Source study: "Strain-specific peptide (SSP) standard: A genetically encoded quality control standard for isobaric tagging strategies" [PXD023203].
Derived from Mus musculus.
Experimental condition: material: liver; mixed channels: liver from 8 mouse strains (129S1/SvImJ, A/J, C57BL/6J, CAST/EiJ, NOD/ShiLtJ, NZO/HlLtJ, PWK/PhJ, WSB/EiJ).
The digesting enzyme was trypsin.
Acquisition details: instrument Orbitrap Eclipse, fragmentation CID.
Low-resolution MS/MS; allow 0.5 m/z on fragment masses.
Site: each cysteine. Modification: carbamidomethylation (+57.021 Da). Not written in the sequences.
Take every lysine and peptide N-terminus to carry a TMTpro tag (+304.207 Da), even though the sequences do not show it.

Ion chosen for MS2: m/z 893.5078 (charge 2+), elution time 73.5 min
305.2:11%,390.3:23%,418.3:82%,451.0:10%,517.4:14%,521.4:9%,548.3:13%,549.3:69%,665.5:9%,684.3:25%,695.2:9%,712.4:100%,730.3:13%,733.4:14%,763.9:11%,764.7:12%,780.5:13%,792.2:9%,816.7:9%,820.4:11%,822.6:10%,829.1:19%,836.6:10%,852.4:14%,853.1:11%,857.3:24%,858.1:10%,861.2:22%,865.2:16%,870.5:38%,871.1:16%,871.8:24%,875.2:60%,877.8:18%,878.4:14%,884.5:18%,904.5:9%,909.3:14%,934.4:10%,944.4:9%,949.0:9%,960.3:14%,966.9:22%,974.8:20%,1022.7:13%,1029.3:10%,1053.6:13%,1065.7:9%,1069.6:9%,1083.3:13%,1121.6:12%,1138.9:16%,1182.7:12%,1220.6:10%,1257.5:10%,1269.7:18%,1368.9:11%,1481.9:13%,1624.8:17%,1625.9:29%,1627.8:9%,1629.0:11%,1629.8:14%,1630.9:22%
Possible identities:
* LVSESSDVVS[Formyl]K, probability 90%
Mods: formylation on S10
Chemical formula: C65[13C]14H134N14[15N]4O27
Monoisotopic mass: 1785.0017 Da
Error: -0.4 ppm
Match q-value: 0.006
From protein: Keratin, type II cytoskeletal 8 (Krt8, P11679)
Protein positions: 480-490
Taxon: Mus musculus
Precursor neutral mass: 1785.001 Da
Stretches of unproven order: S6-D7, S10-K11
Fragment matches: 665.5 = y3, 764.7 = y4, 1053.6 = y7, 1182.7 = y8, 1269.7 = y9, 1368.9 = y10, 418.3 = b1, 517.4 = b2, 733.4 = b4, 820.4 = b5, 1022.7 = b7, 1121.6 = b8, 1220.6 = b9, 549.3 = y2-NH3, 390.3 = a1, 884.5 = precursor-H2O 2+